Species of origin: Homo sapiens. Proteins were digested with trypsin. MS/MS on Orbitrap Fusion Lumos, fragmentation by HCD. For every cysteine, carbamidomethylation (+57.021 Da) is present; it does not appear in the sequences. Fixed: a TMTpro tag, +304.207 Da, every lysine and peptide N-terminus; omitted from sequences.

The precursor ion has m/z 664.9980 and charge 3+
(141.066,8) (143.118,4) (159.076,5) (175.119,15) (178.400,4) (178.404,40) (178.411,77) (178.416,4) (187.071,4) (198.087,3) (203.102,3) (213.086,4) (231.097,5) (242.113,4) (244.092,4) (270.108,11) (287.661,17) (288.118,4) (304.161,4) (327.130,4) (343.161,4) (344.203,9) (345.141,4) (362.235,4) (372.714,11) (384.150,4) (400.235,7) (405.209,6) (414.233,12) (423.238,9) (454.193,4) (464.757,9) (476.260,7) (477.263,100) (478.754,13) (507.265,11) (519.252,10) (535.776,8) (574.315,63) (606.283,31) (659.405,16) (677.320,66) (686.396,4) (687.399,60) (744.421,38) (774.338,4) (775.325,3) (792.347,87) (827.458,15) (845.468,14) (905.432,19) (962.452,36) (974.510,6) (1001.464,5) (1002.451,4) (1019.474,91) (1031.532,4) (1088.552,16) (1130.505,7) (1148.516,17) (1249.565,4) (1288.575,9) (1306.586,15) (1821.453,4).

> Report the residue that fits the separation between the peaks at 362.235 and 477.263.
The difference is 115.028, which corresponds to aspartate (D), residue mass 115.027.

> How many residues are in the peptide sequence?
It has 17 residues.

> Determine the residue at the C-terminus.
R (arginine).

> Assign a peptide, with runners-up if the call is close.
GDPLGTEGGLDASNTER
Match confidence: 99%

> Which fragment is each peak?
477.263: b2+, 1019.474: y10+, 792.347: y7+, 677.320: y6+, 574.315: b3+, 687.399: b4+, 744.421: b5+, 962.452: y9+, 606.283: y5+, 905.432: y8+, 1148.516: y11+, 659.405: a4+, 1088.552: b9+, 827.458: b6-H2O+, 175.119: y1+, 1306.586: y13+, 845.468: b6+, 270.108: int GTE-H2O, 519.252: y4+, 1288.575: y13-H2O+, 141.066: int GT-H2O, 1130.505: y11-H2O+, 974.510: b7+, 405.209: y3+, 1001.464: y10-H2O+, 159.076: int GT, 231.097: int TE, 362.235: b1+, 1031.532: b8+, 774.338: y7-H2O+, 288.118: int GTE, 187.071: int EG, 1249.565: y12+, 213.086: int DP, 345.141: int NTE, 343.161: int GGLD, 304.161: y2+, 244.092: int EGG, 327.130: int NTE-H2O, 1002.451: y10-NH3+, 775.325: y7-NH3+, 203.102: int TE-CO

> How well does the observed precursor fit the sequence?
Using the theoretical m/z of 664.9980, one obtains an error of +0.1 ppm.

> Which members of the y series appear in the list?
y1, y2, y3, y4, y5, y6, y7, y8, y9, y10, y11, y12 and y13.